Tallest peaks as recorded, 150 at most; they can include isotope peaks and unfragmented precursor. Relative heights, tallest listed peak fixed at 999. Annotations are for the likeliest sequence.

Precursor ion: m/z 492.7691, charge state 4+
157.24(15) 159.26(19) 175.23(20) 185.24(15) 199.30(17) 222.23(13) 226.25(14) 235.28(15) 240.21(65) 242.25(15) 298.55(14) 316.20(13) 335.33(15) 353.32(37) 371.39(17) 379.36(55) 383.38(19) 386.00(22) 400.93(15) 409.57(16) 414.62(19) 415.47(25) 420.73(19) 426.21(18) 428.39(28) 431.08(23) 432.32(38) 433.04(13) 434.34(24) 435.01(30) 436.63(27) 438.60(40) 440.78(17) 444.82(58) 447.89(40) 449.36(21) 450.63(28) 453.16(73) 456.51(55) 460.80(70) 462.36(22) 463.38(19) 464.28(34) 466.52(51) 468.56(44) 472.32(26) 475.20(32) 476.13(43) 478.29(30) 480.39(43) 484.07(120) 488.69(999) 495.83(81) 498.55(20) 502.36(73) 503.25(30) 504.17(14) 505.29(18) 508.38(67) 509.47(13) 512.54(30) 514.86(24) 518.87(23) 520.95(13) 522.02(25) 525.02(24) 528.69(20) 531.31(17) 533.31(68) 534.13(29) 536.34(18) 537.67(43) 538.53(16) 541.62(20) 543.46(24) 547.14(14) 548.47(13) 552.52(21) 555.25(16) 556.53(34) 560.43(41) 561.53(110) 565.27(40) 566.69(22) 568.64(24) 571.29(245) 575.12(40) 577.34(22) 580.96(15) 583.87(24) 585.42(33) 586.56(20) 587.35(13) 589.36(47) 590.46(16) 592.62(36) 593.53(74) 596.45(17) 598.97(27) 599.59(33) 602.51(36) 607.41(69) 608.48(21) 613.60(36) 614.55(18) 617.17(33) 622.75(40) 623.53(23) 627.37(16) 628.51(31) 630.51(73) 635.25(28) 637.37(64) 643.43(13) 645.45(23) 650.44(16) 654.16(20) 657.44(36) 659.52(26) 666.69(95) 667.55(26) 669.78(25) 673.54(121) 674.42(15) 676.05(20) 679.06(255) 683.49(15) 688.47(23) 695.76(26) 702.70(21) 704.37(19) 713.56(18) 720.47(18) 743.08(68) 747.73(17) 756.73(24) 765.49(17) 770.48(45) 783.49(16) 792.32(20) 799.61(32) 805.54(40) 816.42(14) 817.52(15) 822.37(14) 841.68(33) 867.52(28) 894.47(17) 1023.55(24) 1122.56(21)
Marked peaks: 175.23: y1, 379.36: y3, 488.69: precursor-H2O^4, 495.83: y12^3, 508.38: y4, 509.47: y4 M+1, 561.53: y9^2, 571.29: y14^3, 637.37: y5, 666.69: b11^2, 679.06: y11^2, 1023.55: y8, 1122.56: y9
Sequence: EKLLKPHVEEKEEGFR
Chance of being right: 0.99
Other contenders: nothing close
Chemical formula: C88H142N24O27
Error: -0.2 ppm
Protein match: Microtubule-associated protein 1A isoform X1 (MAP1A, A0ABM5EWX5)
Residues: 2932-2947
Organism: Pogona vitticeps

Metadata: The origin of the sample is Pogona vitticeps. Digest: trypsin. What were the spectra measured on? Orbitrap Fusion Lumos. MS2 resolution: low (0.5 m/z tolerance).